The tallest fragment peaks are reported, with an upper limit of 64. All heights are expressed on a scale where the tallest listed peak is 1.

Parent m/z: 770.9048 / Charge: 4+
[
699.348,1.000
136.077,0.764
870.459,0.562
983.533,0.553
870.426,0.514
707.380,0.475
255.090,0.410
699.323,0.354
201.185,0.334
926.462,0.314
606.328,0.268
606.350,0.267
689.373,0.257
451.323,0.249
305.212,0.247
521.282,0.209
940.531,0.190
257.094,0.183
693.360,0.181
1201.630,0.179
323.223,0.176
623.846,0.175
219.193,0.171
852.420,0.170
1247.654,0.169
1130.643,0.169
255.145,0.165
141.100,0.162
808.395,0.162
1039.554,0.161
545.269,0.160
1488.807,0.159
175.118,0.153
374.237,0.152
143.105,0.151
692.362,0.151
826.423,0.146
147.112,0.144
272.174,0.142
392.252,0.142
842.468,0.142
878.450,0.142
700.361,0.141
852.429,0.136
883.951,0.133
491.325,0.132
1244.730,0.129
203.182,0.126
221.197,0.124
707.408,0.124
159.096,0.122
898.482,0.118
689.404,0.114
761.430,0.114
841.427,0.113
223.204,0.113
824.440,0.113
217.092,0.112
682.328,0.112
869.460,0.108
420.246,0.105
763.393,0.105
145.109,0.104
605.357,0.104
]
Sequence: [+304.2054]-SVDTYIFALYDEDLK[+304.2054]PGPGSER
ID confidence: 0.99
PTMs: an iTRAQ 8-plex tag on the N-terminus and an iTRAQ 8-plex tag on K15 | Monoisotopic mass: 3079.5964 Da | Precursor error: -2.0 ppm | Share of listed intensity explained: 40% | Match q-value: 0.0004 | From protein: glucan endo-1,3-beta-D-glucosidase (Ahy_A07g036300, A0A445CFT6) | Measured neutral mass: 3079.590 Da | Order taken from the database: V2-D3, F7-A8, Y10-D11, E12-D13, L14-K15, P16-G17, P18-E21
Explained peaks: [(136.077, "immonium Y"), (175.118, "y1"), (305.212, "whole tag"), (392.252, "b1"), (545.269, "y5"), (606.350, "b3"), (682.328, "y7-NH3"), (689.373, "b4-H2O"), (699.348, "y7"), (707.380, "b4"), (852.429, "b5-H2O"), (870.459, "b5"), (883.951, "y13^2+"), (983.533, "b6"), (1201.630, "b8"), (1244.730, "y9"), (1488.807, "y11")]

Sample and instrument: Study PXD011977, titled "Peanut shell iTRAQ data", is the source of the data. The sample originates from Arachis hypogaea. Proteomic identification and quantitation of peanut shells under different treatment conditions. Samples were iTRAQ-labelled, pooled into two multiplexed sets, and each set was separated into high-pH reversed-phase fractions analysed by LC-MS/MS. Conditions of this sample: run type: fraction series; material: shell; extract: high-pH reversed-phase peptide fraction; itraq channels: mixed treatment conditions. The peptides come from proteins digested with trypsin. Instrument: TripleTOF 5600.